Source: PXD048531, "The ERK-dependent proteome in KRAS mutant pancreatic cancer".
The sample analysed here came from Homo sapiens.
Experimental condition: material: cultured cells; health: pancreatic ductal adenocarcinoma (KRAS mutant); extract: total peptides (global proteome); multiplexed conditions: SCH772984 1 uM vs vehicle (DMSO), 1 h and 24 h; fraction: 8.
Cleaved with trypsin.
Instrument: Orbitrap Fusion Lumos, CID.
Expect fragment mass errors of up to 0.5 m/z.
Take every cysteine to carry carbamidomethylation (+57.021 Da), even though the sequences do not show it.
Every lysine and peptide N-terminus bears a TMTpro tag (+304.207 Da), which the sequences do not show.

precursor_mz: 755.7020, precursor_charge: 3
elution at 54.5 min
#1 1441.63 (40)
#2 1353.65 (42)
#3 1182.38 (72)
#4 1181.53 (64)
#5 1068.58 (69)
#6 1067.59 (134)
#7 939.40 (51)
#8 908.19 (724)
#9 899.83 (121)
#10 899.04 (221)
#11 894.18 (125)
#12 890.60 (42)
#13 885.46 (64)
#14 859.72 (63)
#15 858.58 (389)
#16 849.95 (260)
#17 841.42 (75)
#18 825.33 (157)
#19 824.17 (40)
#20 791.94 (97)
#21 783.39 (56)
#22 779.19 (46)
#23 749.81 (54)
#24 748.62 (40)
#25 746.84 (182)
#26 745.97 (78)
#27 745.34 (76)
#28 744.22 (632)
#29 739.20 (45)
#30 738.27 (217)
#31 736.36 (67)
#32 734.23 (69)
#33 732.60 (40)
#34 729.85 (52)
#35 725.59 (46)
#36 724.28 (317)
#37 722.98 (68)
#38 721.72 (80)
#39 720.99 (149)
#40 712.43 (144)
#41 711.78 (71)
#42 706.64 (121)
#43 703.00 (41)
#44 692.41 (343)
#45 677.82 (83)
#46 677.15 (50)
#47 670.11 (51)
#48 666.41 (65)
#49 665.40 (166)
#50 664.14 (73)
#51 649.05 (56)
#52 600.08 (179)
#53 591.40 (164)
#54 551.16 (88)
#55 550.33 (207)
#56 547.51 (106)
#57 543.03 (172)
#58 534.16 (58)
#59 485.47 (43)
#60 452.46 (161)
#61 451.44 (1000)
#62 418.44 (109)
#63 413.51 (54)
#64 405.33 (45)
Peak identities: {"y1": 451.44, "y2": 550.33, "y3": 665.40, "y4": 825.33, "y6(2+)": 485.47, "y7(2+)": 543.03, "y8(2+)": 600.08, "y9(2+)": 664.14, "y10": 1441.63, "y10(2+)": 721.72, "b1": 418.44, "b2": 547.51, "b5": 939.40, "b6": 1067.59, "b7": 1181.53, "b8(2+)": 649.05, "b9": 1353.65, "b10(2+)": 720.99, "b12(2+)": 858.58, "b13(2+)": 908.19, "b3-18": 692.41, "b11-18(2+)": 791.94, "b13-18(2+)": 899.04, "y1 isotope": 452.46, "y2 isotope": 551.16, "y3 isotope": 666.41, "b6 isotope": 1068.58}
Best hit: IEYNDQNDGSCDVK
Confidence: very high
Molecular formula: C82[13C]14H151N21[15N]4O35S | Precursor mass error: -1.5 ppm | Matched intensity: 57% | Protein: Filamin-B (FLNB, O75369) | Protein's organism: Homo sapiens | Neutral mass: 2264.084 Da | Order taken from the database: Y3-N4